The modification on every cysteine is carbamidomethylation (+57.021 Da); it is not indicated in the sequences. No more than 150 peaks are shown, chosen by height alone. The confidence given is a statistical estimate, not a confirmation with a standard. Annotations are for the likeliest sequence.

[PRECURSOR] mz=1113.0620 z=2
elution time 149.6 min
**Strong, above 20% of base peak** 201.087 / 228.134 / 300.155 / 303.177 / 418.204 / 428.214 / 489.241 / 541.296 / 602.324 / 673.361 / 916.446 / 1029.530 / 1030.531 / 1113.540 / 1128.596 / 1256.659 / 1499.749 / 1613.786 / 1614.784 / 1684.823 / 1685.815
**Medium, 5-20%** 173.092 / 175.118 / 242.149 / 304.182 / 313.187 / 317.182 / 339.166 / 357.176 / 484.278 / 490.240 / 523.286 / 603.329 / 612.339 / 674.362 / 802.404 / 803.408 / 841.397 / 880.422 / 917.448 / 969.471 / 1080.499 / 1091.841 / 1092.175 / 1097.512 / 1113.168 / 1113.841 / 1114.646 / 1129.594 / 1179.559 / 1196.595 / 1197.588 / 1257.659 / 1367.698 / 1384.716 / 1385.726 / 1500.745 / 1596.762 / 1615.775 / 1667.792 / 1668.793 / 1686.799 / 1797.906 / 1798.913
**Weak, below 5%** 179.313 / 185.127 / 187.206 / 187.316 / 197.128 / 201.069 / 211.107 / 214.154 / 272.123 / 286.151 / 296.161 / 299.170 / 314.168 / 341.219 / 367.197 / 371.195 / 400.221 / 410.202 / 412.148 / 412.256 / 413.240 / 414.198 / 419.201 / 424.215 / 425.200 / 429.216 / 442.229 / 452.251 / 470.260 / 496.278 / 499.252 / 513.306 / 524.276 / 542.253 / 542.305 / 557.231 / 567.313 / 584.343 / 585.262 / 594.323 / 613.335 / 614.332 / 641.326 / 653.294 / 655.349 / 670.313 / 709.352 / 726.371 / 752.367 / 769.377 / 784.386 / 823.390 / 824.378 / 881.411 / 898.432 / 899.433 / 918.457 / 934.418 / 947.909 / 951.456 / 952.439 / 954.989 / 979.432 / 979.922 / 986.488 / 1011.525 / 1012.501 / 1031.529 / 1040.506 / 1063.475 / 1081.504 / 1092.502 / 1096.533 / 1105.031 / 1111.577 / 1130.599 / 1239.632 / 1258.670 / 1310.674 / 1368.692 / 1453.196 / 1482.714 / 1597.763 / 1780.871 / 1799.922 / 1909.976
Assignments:
- 1128.596: y10+
- 1256.659: y11+ +Q
- 1384.716: y12+ +Q
- 1499.749: y13+ +D
- 1613.786: y14+ +N
- 1684.823: y15+ +A
- 1797.906: y16+ +L
- 201.087: b2+ +AE
- 300.155: b3+ +V
- 428.214: b4+ +Q
- 541.296: b5+ +L
- 612.339: b6+ +A
- 726.371: b7+ +N
- 841.397: b8+ +D
- 969.471: b9+ +Q
- 1097.512: b10+ +Q
- 641.326: y6-H2O+
- 1239.632: y11-NH3+
- 1367.698: y12-NH3+
- 1482.714: y13-NH3+
- 1596.762: y14-NH3+
- 1667.792: y15-NH3+
- 1780.871: y16-NH3+
- 410.202: b4-H2O+
- 523.286: b5-H2O+
- 524.276: b5-NH3+
- 594.323: b6-H2O+
- 709.352: b7-NH3+
- 823.390: b8-H2O+
- 824.378: b8-NH3+
- 951.456: b9-H2O+
- 952.439: b9-NH3+
- 1080.499: b10-NH3+
- 173.092: a2+
- 400.221: a4+
- 513.306: a5+
- 584.343: a6+
- 313.187: int(QLA)
- 339.166: int(EVQ-H2O)
- 341.219: int(VQL)
- 357.176: int(EVQ)
- 412.256: int(VQLA)
- 414.198: int(LAND)
- 442.229: int(LAEQ)
- 470.260: int(EVQL)
- 429.216: b4+ isotope
- 1081.504: b10-NH3+ isotope
- 1129.594: y10+ isotope
- 1130.599: y10+ 2nd isotope
- 1257.659: y11+ isotope
- 1258.670: y11+ 2nd isotope
- 1368.692: y12-NH3+ isotope
- 1385.726: y12+ isotope
- 1500.745: y13+ isotope
- 1597.763: y14-NH3+ isotope
- 1614.784: y14+ isotope
- 1615.775: y14+ 2nd isotope
- 1668.793: y15-NH3+ isotope
- 1685.815: y15+ isotope
- 1798.913: y16+ isotope
- 1799.922: y16+ 2nd isotope
Candidates, best first:
- AEVQLANDQQILNEALAEQQ (highly likely, 90%)
Molecular formula: C93H153N27O36; Mass error: +5.5 ppm; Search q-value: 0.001; Residues whose order the peaks leave open: A1-E2, I11-Q20

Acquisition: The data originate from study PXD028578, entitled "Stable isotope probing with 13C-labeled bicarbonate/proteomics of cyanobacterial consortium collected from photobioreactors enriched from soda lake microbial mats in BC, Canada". Sample organism: Phormidium sp. OSCR. Conditions of this sample: material: cell pellet; treatment: 13C-bicarbonate (2% 13C); setting: stirred photobioreactor, 16:8 h light:dark. Proteins were cut into peptides with trypsin. Instrument used: Q Exactive. Fragmentation used: HCD.